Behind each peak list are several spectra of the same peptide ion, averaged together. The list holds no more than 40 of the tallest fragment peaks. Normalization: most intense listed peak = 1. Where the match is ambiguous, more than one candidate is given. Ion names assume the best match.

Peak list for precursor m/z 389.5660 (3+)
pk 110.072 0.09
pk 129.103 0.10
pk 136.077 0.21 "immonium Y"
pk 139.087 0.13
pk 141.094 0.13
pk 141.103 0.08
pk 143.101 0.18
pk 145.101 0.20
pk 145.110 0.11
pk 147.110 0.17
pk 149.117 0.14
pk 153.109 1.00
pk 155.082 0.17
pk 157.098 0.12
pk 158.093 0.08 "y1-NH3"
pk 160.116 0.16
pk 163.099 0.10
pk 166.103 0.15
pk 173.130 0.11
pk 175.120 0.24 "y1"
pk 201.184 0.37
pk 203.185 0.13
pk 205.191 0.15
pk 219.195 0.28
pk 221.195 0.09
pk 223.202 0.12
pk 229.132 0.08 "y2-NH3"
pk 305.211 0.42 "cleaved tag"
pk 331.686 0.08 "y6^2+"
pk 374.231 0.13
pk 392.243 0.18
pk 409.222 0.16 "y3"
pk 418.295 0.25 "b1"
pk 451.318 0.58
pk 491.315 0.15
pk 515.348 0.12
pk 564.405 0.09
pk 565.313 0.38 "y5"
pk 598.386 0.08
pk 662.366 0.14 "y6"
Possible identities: {"(+304.21)-ISPGVYAR": "99%"}
Modified residues: an iTRAQ 8-plex tag on the N-terminus; Elemental formula: C46[13C]7H87N14[15N]O14; Matched intensity: 27%; Protein: Pyruvate dehydrogenase E1 component (aceE, P0AFG8); Protein's organism: Escherichia coli

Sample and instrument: Species of origin: Escherichia coli. The spectra were recorded with HCD fragmentation.